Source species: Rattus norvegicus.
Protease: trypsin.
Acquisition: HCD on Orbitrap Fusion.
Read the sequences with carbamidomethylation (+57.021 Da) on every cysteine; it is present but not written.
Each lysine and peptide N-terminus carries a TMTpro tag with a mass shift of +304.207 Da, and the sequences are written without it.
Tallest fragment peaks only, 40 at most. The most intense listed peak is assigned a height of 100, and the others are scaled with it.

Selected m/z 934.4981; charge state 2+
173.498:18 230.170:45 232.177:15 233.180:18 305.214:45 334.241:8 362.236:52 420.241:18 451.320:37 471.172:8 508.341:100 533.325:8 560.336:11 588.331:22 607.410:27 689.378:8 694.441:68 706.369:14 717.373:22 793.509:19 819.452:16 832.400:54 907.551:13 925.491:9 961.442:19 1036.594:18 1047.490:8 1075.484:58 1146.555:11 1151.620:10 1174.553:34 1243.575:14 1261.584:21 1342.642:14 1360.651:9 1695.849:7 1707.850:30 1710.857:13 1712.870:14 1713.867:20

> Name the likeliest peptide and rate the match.
GPEEDENVSVGK (confidence 0.99)

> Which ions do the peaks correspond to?
451.320: y1
508.341: y2
607.410: y3
694.441: y4
793.509: y5
907.551: y6
1036.594: y7
1151.620: y8
362.236: b1
588.331: b3
717.373: b4
832.400: b5
961.442: b6
1075.484: b7
1174.553: b8
1261.584: b9
1360.651: b10
1243.575: b9-H2O
1342.642: b10-H2O
334.241: a1
560.336: a3
689.378: a4
1047.490: a7
1146.555: a8
925.491: precursor-H2O++
471.172: int PEED
305.214: intact tag

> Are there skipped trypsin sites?
Zero missed sites.

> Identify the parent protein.
Sodium- and chloride-dependent glycine transporter 2 (Slc6a5, P58295), residues 129 to 140.

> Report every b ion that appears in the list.
b1, b3, b4, b5, b6, b7, b8, b9 and b10.